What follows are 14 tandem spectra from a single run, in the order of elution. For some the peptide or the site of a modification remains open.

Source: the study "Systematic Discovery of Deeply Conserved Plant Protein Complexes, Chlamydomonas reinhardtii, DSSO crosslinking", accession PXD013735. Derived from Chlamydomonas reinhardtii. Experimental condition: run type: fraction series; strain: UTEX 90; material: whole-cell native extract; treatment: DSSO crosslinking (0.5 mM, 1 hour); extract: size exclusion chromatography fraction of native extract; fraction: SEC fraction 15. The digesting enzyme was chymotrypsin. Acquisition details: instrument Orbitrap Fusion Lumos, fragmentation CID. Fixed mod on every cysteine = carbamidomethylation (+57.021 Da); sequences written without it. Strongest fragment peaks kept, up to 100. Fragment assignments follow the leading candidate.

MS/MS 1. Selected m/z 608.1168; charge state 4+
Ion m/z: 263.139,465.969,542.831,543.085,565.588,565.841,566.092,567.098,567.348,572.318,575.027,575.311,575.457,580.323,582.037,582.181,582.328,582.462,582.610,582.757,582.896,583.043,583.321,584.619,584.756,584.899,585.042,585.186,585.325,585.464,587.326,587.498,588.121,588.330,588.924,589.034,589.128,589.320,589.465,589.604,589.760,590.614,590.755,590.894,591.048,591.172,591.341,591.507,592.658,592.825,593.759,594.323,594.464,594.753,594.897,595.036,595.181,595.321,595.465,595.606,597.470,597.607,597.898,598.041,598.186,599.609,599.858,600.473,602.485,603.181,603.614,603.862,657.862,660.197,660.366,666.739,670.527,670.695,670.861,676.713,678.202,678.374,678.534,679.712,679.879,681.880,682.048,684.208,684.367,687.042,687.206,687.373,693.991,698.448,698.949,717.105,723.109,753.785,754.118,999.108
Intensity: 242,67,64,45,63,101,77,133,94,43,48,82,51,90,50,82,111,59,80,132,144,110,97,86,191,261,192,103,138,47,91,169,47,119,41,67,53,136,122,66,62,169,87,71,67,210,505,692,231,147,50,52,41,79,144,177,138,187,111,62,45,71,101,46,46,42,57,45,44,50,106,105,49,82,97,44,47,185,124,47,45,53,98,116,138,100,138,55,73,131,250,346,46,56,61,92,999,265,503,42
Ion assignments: b21+++ = 723.11, y21+++ 13C = 754.12, y21+++ = 753.79, y2 = 263.14, precursor-H2O++++ = 603.61, precursor-NH3++++ = 603.86, y21++++ 13C = 565.84, y21++++ 13C2 = 566.09, b13+++ = 465.97, y21++++ = 565.59, b13++ 13C = 698.95, b13++ = 698.45
Leading candidate: AVGKNKRISKGKKGGKKKASDPF (prob. 0.60)

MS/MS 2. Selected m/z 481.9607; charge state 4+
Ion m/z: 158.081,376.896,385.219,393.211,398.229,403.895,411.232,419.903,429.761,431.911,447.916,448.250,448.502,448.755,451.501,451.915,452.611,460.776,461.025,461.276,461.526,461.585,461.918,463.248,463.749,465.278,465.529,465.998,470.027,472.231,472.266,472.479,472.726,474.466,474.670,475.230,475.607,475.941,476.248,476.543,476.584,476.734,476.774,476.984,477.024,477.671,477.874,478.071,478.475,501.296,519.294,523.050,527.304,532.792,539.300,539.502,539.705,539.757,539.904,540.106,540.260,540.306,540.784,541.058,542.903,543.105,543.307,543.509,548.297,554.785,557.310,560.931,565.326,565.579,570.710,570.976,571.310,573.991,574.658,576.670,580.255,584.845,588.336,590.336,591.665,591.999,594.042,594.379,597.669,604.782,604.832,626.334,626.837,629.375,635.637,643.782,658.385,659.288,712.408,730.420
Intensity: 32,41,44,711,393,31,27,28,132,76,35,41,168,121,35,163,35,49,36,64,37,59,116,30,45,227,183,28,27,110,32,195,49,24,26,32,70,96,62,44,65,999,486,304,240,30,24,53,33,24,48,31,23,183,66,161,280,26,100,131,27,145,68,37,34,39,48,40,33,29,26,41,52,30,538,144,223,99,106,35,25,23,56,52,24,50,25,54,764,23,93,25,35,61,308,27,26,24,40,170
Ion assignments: y6++ = 393.21, b10++ = 570.71, b8++ = 477.67, y14+++ = 580.26
Leading candidate: DAKNM(ox)M(ox)CAADPRHGRY (prob. 0.60)

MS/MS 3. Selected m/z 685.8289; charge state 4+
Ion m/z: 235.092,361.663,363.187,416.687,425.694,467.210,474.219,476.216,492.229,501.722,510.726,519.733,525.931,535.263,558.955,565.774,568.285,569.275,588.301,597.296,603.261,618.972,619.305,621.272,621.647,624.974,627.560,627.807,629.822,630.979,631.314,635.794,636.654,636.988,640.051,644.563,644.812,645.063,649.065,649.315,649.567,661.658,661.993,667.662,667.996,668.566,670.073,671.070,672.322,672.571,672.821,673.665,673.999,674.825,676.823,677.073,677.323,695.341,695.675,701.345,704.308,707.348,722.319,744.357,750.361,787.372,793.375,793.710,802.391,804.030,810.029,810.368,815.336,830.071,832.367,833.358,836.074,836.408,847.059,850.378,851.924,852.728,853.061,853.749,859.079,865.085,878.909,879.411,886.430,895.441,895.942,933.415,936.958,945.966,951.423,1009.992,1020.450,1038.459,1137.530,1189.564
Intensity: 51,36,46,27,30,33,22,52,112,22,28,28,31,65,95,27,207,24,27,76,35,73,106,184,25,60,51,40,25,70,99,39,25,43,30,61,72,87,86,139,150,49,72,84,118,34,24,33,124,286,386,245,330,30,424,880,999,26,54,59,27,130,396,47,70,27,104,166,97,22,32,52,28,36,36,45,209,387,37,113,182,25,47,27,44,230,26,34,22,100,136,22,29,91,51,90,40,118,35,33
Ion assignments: y6 = 722.32, b23+++ 13C = 836.41, b19+++ 13C = 674.00, b19+++ = 673.67, b24+++ = 865.09, b23+++ = 836.07, b16+++ = 568.29, y5 = 621.27, b16++ = 851.92, b22+++ 13C = 793.71, b17++ 13C = 895.94, b20+++ = 707.35, y9 = 1038.46, y7 = 850.38, y4 = 492.23, b22+++ = 793.38, b17++ = 895.44, b18+++ 13C = 631.31, b15++ = 802.39, b18++ = 945.97, b19++ = 1009.99, b17+++ = 597.30, b18+++ = 630.98, b21+++ = 750.36, b15+++ = 535.26, y8++ = 476.22, y22+++ 13C = 810.37, y2 = 235.09, y8 = 951.42, y23+++ 13C = 853.06, y3 = 363.19, y7-NH3 = 833.36, y9-H2O = 1020.45, y6++ = 361.66, y7-H2O = 832.37, y10 = 1137.53, y5-H2O = 603.26, b22++ = 1189.56, y8-H2O++ = 467.21, y22+++ = 810.03, y7++ = 425.69, b18-H2O++ = 936.96, y9-H2O++ = 510.73, y9++ = 519.73, y7-H2O++ = 416.69, y6-H2O = 704.31, b11++ = 565.77, b12++ = 629.82, y23+++ = 852.73, y8-H2O = 933.42, y4-H2O = 474.22, b17-H2O++ = 886.43
Leading candidate: ALKEGSRDSADKDMVVSTQTEEKSE (prob. 0.99)
Modifications: none | Calculated monoisotopic mass: 2739.2869 Da

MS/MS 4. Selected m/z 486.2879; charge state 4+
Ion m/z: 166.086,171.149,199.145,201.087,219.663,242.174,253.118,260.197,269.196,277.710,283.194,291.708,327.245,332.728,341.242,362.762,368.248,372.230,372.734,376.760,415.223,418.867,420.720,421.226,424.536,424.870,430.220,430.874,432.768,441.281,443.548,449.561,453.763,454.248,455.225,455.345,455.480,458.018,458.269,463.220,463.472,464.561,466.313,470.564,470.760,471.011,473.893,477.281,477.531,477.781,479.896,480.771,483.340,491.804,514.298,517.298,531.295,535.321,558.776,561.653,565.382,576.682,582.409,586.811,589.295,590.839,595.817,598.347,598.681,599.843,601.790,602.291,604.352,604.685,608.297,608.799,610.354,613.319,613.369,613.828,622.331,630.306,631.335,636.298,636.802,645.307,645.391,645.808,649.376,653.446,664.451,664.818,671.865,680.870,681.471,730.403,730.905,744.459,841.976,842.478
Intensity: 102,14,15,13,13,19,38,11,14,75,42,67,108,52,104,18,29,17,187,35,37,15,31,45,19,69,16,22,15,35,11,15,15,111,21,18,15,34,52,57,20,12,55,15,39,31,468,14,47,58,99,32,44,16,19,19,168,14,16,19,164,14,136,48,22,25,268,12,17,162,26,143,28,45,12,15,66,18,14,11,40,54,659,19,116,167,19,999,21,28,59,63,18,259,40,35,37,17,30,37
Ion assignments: y11++ = 631.34, y10++ = 595.82, y12++ = 680.87, y6++ = 372.73, y9++ = 531.30, b5-NH3 = 565.38, b11++ = 599.84, b5 = 582.41, y12+++ = 454.25, b6++ = 341.24, b5++ = 291.71, b6-NH3 = 664.45, b4-NH3 = 466.31, b6-NH3++ = 332.73, y10-H2O++ = 586.81, y11+++ = 421.23, b16+++ 13C = 604.69, b4 = 483.34, b5-NH3++ = 283.19, y11-H2O++ = 622.33, b6 = 681.47, y13++ 13C = 730.91, b15++ 13C = 842.48, b8++ = 441.28, y13++ = 730.40, b7++ = 376.76, y8++ = 480.77, b15++ = 841.98, b7-NH3++ = 368.25, b16+++ = 604.35, b11-H2O++ = 590.84, b12++ = 649.38, y5 = 645.39, internal-KQEK = 514.30, y4 = 517.30, b4++ = 242.17, b15+++ = 561.65, y12-H2O++ = 671.87, a4 = 455.35, y6 = 744.46, b9++ = 491.80, b8-NH3++ = 432.77, internal-VV = 199.15, b10++ = 535.32, internal-VV-CO = 171.15, internal-AE = 201.09, y2 = 260.20
Leading candidate: KRVVVVAETSEVKQEKL (prob. 0.99)
Modifications: none | Calculated monoisotopic mass: 1941.1259 Da

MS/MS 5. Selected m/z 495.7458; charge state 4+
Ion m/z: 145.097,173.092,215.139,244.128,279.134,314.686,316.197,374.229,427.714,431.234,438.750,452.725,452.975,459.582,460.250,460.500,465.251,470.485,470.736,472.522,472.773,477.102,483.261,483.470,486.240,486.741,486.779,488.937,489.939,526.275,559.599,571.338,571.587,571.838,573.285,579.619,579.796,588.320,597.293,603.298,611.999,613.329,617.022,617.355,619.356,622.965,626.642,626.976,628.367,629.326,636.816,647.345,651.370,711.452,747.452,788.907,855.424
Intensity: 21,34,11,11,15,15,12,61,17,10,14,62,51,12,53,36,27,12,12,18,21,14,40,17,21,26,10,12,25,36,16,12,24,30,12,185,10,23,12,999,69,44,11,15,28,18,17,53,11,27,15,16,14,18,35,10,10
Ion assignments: y16+++ = 603.30, y15+++ = 579.62, y16++++ = 452.73, y17+++ = 626.98, y16++++ 13C = 452.98, y13+++ = 483.26, y14+++ = 526.28, b2 = 173.09, a2 = 145.10, y17++++ = 470.49, y12+++ = 459.58, y17++++ 13C = 470.74, y6++ = 316.20, b3 = 244.13, y14++ = 788.91
Leading candidate: TAACEACQKSIEASRGKL (prob. 0.90)
Modifications: only the fixed ones | Calculated monoisotopic mass: 1978.9564 Da

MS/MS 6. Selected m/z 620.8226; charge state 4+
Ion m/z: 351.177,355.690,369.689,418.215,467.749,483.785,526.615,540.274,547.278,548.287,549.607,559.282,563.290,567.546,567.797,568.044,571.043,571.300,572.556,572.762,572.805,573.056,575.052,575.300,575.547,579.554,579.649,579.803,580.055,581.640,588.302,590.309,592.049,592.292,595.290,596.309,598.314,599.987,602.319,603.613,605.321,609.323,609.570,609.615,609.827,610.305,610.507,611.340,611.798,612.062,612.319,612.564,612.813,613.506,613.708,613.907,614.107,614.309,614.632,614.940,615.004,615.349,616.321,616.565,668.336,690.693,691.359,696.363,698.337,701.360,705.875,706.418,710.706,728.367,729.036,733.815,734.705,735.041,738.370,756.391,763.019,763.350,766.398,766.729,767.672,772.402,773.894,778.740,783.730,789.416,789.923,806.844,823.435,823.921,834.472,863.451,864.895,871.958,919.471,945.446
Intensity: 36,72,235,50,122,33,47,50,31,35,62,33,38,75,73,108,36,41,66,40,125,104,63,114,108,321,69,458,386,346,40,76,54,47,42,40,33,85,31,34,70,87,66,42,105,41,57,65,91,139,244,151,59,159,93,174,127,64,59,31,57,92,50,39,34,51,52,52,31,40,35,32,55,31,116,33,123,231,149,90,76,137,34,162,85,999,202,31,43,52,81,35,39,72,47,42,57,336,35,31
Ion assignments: b21+++ = 772.40, y16+++ = 581.64, y16++ = 871.96, b6++ = 369.69, b20+++ 13C = 735.04, y14++ = 773.89, b6 = 738.37, b20+++ = 734.71, b8++ = 467.75, y20++++ 13C2 = 568.04, y20+++ = 756.39, y20++++ = 567.55, y20++++ 13C = 567.80, b15+++ = 549.61, y19+++ = 710.71, b19+++ = 696.36, precursor-H2O++++ = 616.32, b7++ = 418.22, y7 = 834.47, b16+++ = 592.29, y16-NH3++ = 863.45, y10-H2O++ = 571.30, y15++ = 823.44, precursor-NH3++++ = 616.57, b3 = 351.18, y6 = 706.42
Leading candidate: VNHKCVPVGDKSSTHQKALDLF (prob. 0.90)
Modifications: only the fixed ones | Calculated monoisotopic mass: 2479.2642 Da

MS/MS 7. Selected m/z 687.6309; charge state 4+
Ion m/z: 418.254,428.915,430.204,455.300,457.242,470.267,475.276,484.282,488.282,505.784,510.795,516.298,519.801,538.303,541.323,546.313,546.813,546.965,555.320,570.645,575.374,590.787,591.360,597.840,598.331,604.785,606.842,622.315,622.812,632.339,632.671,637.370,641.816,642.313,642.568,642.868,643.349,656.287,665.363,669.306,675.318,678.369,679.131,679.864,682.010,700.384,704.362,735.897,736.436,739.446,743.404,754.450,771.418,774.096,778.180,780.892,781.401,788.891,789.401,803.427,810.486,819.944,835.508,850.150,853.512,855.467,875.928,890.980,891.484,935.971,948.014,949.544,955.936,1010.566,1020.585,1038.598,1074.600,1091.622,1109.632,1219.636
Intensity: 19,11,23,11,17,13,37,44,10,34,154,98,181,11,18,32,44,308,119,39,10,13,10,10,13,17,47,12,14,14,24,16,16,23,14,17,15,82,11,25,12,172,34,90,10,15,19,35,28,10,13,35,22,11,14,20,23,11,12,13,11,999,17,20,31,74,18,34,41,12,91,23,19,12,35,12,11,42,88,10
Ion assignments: y15++ = 819.94, y15+++ = 546.97, b10++ = 519.80, b10-H2O++ = 510.80, b11++ = 555.32, y18++ = 948.01, b11 = 1109.63, y16++ = 855.47, b11-NH3++ = 546.81, b9++ = 484.28, b11-H2O = 1091.62, y17++ 13C = 891.48, y16+++ = 570.65, b9-H2O++ = 475.28, b10-H2O = 1020.59, b7 = 754.45, y13++ = 735.90, y17++ = 890.98, b11-H2O++ = 546.31, b8 = 853.51, b7-H2O = 736.44, y18+++ 13C = 632.67, b9-H2O = 949.54, y14++ = 771.42, y6 = 704.36, b8-H2O++ = 418.25, y8-H2O++ = 457.24, y11++ = 642.87, b8-H2O = 835.51, b6-H2O = 637.37, y12++ = 700.38, y18+++ = 632.34, y4-H2O = 470.27, y7 = 803.43, b10 = 1038.60, y19+++ = 665.36, y22+++ = 774.10, y11+++ = 428.92, internal-VKVQ = 455.30, y4 = 488.28
Leading candidate: EAVKVQVVNAAPAADKPKQVSEAERL (prob. 0.99)
Modifications: none | Calculated monoisotopic mass: 2746.4977 Da

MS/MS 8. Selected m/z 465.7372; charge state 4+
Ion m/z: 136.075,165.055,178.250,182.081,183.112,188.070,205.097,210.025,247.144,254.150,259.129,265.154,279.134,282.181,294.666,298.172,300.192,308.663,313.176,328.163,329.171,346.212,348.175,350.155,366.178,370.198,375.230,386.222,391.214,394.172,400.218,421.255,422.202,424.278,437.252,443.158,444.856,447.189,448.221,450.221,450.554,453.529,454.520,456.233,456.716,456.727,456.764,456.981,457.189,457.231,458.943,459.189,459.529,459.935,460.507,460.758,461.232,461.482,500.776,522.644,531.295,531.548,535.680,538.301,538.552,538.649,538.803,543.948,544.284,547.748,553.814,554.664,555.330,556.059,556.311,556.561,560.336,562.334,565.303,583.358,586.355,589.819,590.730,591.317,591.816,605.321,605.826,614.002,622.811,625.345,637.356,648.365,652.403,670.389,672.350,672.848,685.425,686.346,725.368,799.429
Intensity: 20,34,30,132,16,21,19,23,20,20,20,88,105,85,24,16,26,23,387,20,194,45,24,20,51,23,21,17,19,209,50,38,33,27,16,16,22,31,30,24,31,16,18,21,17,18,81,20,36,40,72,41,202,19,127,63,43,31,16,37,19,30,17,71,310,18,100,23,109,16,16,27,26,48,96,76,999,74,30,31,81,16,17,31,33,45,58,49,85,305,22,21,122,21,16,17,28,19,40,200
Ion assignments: y1 = 182.08, y5 = 652.40, y10++ = 622.81, b6++ = 366.18, precursor-H2O++++ = 461.23, precursor-NH3++++ = 461.48, y9++ = 565.30, b3-H2O = 370.20, b5++ = 308.66, immonium Y = 136.08, b4++ = 259.13, y11++ 13C = 672.85, y11++ = 672.35, y8++ = 500.78, b9++ = 547.75
Leading candidate: HLHEVDEAYNKIKTY (prob. 0.90)
Modifications: none | Calculated monoisotopic mass: 1858.9214 Da

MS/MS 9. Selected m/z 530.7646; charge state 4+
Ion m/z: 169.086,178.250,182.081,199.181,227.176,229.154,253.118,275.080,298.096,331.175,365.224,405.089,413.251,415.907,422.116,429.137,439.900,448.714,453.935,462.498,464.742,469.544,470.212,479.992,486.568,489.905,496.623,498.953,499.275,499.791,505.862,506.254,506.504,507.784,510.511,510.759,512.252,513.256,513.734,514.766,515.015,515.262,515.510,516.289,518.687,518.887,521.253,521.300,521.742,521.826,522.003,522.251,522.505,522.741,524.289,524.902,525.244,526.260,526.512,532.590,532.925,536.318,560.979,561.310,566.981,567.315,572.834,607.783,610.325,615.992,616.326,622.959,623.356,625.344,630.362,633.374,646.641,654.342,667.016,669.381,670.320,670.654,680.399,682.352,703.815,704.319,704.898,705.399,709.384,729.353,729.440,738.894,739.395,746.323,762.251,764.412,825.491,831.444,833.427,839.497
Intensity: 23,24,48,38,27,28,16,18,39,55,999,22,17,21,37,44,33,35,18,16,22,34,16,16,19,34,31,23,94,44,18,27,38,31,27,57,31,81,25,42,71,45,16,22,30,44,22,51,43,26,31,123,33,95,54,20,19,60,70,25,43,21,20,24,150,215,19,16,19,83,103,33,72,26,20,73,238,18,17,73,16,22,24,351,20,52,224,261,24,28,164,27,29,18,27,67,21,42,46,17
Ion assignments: y15+++ 13C = 567.32, y15+++ = 566.98, y16+++ 13C = 616.33, y16+++ = 615.99, y10++ = 623.36, precursor-CH4SO++++ 13C = 515.02, precursor-NH3++++ = 526.51, precursor-H2O++++ = 526.26, precursor-CH4SO++++ 13C2 = 515.26, precursor-CH4SO++++ = 514.77, b3 = 422.12, b7 = 762.25, b3-NH3 = 405.09, y8++ = 516.29, y10+++ = 415.91, y9++ = 572.83, b2 = 275.08, precursor-CH4SO++++ 13C3 = 515.51
Leading candidate: CNM(ox)PDGAITIKTGERVRW (prob. 0.90)
Modifications: oxidation on M3 | Calculated monoisotopic mass: 2119.0303 Da

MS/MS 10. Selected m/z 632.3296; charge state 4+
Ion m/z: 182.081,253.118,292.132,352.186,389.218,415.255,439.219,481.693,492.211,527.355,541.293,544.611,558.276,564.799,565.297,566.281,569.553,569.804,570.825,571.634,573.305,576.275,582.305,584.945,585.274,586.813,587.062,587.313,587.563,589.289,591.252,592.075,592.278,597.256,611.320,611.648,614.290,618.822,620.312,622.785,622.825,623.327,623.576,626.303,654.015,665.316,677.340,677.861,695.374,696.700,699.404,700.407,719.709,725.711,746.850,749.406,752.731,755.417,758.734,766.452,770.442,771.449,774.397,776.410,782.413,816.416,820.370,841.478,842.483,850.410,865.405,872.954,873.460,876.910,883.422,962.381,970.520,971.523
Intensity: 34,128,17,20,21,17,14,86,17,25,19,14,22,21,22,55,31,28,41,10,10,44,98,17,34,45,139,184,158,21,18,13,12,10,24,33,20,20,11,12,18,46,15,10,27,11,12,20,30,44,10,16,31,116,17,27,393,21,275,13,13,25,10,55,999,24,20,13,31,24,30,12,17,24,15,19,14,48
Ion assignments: b20+++ = 758.73, y2 = 253.12, b19+++ = 725.71, b15+++ = 582.31, b18+++ = 696.70, y1 = 182.08, y6 = 695.37, b17+++ = 654.02, b14++ = 816.42, b16+++ = 611.32, y3 = 352.19, b15++ 13C = 873.46, b14+++ = 544.61, y4 = 439.22, b15++ = 872.95
Leading candidate: FRDTGKHAVIIYDDLSKQSVAY (prob. 0.90)
Modifications: none | Calculated monoisotopic mass: 2525.2914 Da

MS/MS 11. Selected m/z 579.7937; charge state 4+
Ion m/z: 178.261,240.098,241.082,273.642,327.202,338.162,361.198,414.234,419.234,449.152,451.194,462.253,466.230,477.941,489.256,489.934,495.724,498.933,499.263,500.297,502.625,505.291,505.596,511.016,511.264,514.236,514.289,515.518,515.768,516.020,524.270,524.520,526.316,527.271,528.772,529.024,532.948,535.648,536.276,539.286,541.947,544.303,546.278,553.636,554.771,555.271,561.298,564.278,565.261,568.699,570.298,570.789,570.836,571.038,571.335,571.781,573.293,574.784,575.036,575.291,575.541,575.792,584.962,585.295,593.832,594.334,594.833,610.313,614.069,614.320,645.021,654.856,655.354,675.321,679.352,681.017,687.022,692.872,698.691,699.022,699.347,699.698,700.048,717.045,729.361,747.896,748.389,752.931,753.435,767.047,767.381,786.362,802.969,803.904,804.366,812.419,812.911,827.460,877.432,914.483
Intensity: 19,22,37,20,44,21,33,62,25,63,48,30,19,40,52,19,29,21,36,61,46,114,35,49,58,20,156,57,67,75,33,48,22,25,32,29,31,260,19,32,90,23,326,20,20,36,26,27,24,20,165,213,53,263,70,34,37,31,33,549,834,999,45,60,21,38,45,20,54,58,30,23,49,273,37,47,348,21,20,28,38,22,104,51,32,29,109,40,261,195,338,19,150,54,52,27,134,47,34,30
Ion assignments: precursor-NH3++++ 13C = 575.79, precursor-NH3++++ = 575.54, precursor-H2O++++ = 575.29, y16+++ = 687.02, y4 = 546.28, y5 = 675.32, b13-NH3++ = 812.91, b12-NH3++ = 748.39, y16++++ 13C2 = 516.02, y16++++ 13C = 515.77, y16++++ = 515.52, y12++ = 803.90, y3 = 489.26, y6 = 804.37, b11-NH3++ = 655.35, b4-H2O = 451.19, b2-NH3 = 241.08, b14-NH3++ = 877.43, y2 = 361.20, y7++ = 495.72, b12-H2O++ = 747.90, b5-H2O = 564.28, b13-H2O++ = 812.42, b5-NH3 = 565.26, b11-H2O++ = 654.86, b2-H2O = 240.10, y5++ = 338.16, y4++ = 273.64, y12+++ = 536.28
Leading candidate: QEPNLQNKKVFWEEGQRW (prob. 0.90)
Modifications: none | Calculated monoisotopic mass: 2315.1447 Da

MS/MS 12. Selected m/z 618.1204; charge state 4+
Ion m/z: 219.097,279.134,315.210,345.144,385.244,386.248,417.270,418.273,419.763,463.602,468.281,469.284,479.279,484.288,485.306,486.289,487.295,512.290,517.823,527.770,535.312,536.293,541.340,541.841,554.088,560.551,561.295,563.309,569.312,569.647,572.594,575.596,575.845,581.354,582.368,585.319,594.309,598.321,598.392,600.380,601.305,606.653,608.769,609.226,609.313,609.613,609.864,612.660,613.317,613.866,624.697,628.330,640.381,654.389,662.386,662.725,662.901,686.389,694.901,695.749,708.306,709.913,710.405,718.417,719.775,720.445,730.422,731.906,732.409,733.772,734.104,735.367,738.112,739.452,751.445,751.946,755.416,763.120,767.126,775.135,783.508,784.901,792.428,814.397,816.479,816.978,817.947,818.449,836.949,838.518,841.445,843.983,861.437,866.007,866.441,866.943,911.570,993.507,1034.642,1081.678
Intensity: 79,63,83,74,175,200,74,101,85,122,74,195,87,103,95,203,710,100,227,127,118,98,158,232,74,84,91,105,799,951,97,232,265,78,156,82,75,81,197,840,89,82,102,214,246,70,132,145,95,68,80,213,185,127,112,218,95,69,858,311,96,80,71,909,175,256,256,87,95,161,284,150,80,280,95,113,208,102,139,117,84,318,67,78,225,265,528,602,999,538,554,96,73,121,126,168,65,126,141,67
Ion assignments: b14++ = 718.42, y12++ = 694.90, y7 = 838.52, y6 = 739.45, y21++++ 13C = 575.85, b16++ 13C = 816.98, y21++++ = 575.60, y9++ = 517.82, b16++ = 816.48, y18+++ 13C = 662.73, b6 = 598.39, y5 = 640.38, b21+++ = 719.78, b11++ = 541.34, y9 = 1034.64, y21+++ = 767.13, b13++ = 654.39, y12+++ = 463.60, b17++ = 866.01, y13++ 13C = 751.95, y18+++ = 662.39, y4 = 512.29, y15++ = 843.98, b5 = 485.31, y13++ = 751.45, b14+++ = 479.28, y7++ = 419.76, b8 = 783.51, y20+++ = 738.11, y17+++ = 624.70, b5-NH3 = 468.28, y12-NH3++ = 686.39, precursor-NH3++++ = 613.87, b11 = 1081.68
Leading candidate: GISKVLGKGQLPEQPVVVKAKFF (prob. 0.99)
Modifications: none | Calculated monoisotopic mass: 2468.4519 Da

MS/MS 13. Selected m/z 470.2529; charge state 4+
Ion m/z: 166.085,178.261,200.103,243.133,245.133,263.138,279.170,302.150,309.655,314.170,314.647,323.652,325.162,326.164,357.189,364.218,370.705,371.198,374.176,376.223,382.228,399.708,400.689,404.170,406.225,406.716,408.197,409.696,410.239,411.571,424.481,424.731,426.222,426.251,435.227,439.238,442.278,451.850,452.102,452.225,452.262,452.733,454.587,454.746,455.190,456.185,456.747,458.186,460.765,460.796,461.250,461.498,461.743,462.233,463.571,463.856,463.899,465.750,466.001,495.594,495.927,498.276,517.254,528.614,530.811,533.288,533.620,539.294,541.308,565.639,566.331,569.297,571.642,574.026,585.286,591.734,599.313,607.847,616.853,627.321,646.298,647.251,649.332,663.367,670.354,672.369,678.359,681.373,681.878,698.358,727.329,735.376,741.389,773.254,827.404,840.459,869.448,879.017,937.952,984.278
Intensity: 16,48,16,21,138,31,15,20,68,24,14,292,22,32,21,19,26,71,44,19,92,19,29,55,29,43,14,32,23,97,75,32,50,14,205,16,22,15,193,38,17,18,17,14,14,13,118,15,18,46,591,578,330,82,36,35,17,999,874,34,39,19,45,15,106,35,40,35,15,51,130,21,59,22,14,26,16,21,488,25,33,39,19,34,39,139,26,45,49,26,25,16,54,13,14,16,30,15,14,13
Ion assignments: precursor-H2O++++ = 465.75, precursor-NH3++++ = 466.00, y11++ = 616.85, b5++ = 323.65, y12-H2O++ = 672.37, y10++ = 566.33, y9++ = 530.81, y11+++ = 411.57, b15+++ = 571.64, b3 = 404.17, y12++ 13C = 681.88, b4 = 517.25, y12++ = 681.37, b6++ = 374.18, b14+++ = 539.29, b5 = 646.30, b7++ = 409.70, y2 = 263.14, b7-H2O++ = 400.69, internal-TRAL = 442.28, internal-LE = 243.13, y11-H2O++ = 607.85, y3 = 376.22, y12+++ = 454.59, y1 = 166.09, b5-H2O++ = 314.65
Leading candidate: SRCLETATRALKDLPF (prob. 0.99)
Modifications: only the fixed ones | Calculated monoisotopic mass: 1876.9829 Da

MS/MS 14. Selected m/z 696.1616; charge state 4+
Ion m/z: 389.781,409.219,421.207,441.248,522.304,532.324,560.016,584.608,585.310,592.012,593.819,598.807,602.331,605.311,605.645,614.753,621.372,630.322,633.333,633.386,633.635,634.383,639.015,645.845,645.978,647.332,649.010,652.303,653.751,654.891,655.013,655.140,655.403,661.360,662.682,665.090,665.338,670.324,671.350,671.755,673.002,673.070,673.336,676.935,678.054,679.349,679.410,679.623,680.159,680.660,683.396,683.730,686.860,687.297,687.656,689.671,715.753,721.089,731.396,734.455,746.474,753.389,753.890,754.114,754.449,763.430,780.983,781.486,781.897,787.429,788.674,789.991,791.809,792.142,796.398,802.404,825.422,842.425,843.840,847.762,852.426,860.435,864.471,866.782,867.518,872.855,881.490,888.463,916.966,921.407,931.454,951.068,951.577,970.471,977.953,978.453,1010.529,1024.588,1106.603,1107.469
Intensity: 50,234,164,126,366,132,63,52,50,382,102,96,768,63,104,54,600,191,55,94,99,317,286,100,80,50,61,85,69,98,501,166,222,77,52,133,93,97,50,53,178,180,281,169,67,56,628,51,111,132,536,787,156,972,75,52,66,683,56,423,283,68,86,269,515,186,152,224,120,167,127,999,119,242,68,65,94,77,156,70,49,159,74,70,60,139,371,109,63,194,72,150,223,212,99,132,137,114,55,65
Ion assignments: b14++ = 789.99, b18+++ 13C = 683.73, y10++ = 602.33, b19+++ = 721.09, y5 = 621.37, b18+++ = 683.40, b20+++ 13C = 754.45, y6 = 734.46, y7 = 881.49, y4 = 522.30, b17+++ = 634.38, b13++ = 746.47, b20+++ = 754.11, b21+++ 13C = 792.14, y3 = 409.22, b14-H2O++ 13C = 781.49, b17++ 13C = 951.58, b22+++ = 843.84, b14-H2O++ = 780.98, b17++ = 951.07, b23+++ = 872.86, y7++ = 441.25, b21+++ = 791.81, b18++ = 1024.59, precursor-CH4SO++++ = 680.16, y10-NH3++ = 593.82, y11++ = 645.85, y7-NH3 = 864.47, y9 = 1106.60, b7++ = 389.78, internal-PQM(ox)IV = 585.31
Leading candidate: LVKKIPVPVRDFVSPPQM(ox)IVIRSF (prob. 0.90)
Modifications: oxidation on M18 | Calculated monoisotopic mass: 2780.6139 Da